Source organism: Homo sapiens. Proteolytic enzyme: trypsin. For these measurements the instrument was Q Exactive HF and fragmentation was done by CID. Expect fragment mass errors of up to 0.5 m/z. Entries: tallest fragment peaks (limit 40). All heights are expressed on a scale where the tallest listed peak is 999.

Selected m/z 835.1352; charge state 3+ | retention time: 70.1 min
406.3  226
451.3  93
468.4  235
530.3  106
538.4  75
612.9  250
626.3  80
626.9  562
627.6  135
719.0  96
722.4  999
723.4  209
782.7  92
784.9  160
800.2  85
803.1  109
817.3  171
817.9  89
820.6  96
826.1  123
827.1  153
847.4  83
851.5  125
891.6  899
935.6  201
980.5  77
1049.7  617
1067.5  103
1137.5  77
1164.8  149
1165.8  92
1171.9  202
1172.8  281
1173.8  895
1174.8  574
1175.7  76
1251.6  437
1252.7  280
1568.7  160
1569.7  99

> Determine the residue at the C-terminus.
That is lysine (K).

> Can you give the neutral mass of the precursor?
From (m/z − 1.00728) × 3 we get 2502.384 Da.

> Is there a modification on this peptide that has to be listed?
Yes (a TMTpro tag on the N-terminus, a TMTpro tag on K3 and a TMTpro tag on K15).

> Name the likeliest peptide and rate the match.
(tmtpro)-TPK(tmtpro)PGYPSSEEPSSK(tmtpro)
Match probability: 99%

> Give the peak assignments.
722.4  y4
891.6  b11++
1049.7  y14++
1251.6  y9
468.4  b3++
406.3  b1
723.4  y4 M+1
935.6  b3
1568.7  y12
784.9  y12++
827.1  b10++
851.5  y5
1067.5  y7
1569.7  y12 M+1
719.0  b8++
451.3  y1
817.9  b10-H2O++
626.3  y9++
1137.5  y8-NH3
980.5  y6
538.4  y2

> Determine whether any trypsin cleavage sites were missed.
No site was missed.

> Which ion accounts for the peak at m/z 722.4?
For m/z 722.4, the assignment is y4: the last 4 residues (PSSK), charge 1+.

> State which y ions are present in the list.
y1, y2, y4, y5, y6, y7, y9, y12 and y14.